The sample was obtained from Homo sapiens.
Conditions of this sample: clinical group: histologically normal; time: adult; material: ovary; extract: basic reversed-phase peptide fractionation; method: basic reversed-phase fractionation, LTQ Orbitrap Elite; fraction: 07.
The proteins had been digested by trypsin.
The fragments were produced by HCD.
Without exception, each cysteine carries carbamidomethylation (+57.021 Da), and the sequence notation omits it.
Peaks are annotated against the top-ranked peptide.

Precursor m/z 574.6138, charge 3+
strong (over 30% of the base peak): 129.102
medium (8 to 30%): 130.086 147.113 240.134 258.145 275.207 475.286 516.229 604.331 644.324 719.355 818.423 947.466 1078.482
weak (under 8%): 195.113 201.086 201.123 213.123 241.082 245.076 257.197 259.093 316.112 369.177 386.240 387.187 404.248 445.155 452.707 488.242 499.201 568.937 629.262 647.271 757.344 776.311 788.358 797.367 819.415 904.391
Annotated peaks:
147.11 y1 +K
275.21 y2 +K
404.25 y3 +E
475.29 y4 +A
604.33 y5 +E
719.36 y6 +D
818.42 y7 +V
947.47 y8 +E
797.37 y13++
258.15 b2 +KE
387.19 b3 +E
516.23 b4 +E
644.32 b5 +K
452.71 b7++ +ME
788.36 b13++
129.10 y1-H2O
130.09 y1-NH3
257.20 y2-H2O
386.24 y3-H2O
240.13 b2-H2O
369.18 b3-H2O
499.20 b4-NH3
568.94 prec-NH3+++
201.09 internal-EA
241.08 internal-EE-H2O
245.08 internal-DE
259.09 internal-EE
316.11 internal-DEA
445.16 internal-DEAE
Candidate: KEEEKMEVDEAEKK (99%)
Mods: none
Formula: C71H120N18O29S
Theoretical neutral mass: 1720.8189 Da
Intensity explained: 86%
Source protein: 26S proteasome non-ATPase regulatory subunit 1 (PSMD1, Q99460)
Location: 849-862
Organism: Homo sapiens
Measured neutral mass: 1720.820 Da
Residues the ladder does not order: none